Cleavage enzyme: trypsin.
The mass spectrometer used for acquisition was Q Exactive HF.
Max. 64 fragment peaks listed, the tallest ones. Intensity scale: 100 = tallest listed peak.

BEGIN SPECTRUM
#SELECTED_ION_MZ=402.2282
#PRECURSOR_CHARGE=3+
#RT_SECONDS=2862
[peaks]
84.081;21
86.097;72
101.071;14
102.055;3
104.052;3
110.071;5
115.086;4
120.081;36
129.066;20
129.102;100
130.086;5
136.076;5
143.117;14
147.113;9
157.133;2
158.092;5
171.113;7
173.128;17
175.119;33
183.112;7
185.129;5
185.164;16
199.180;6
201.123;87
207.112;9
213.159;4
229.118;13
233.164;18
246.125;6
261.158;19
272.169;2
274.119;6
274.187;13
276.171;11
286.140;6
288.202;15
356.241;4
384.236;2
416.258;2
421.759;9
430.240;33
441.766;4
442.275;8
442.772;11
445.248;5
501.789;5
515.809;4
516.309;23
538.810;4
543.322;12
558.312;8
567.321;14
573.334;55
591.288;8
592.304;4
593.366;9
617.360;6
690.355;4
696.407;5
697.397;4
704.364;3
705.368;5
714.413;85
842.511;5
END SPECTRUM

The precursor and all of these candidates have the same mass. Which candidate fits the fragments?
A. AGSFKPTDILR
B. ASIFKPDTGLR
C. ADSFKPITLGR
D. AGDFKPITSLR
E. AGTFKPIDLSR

AGSFKPTDILR, listed as A. Ion matches (b and y): 10 for A, 3 for B, 2 for C, 5 for D and 4 for E.

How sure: 99%
Annotated peaks: {"y1": 175.119, "y2": 288.202, "y4": 516.309, "y5": 617.360, "y6": 714.413, "y7": 842.511, "y7++": 421.759, "y9++": 538.810, "y10++": 567.321, "b2": 129.066, "y1-NH3": 158.092, "y6-H2O": 696.407, "y10-H2O++": 558.312, "a2": 101.071, "imm(K-NH3)": 84.081, "imm(L/I)": 86.097, "imm(F)": 120.081}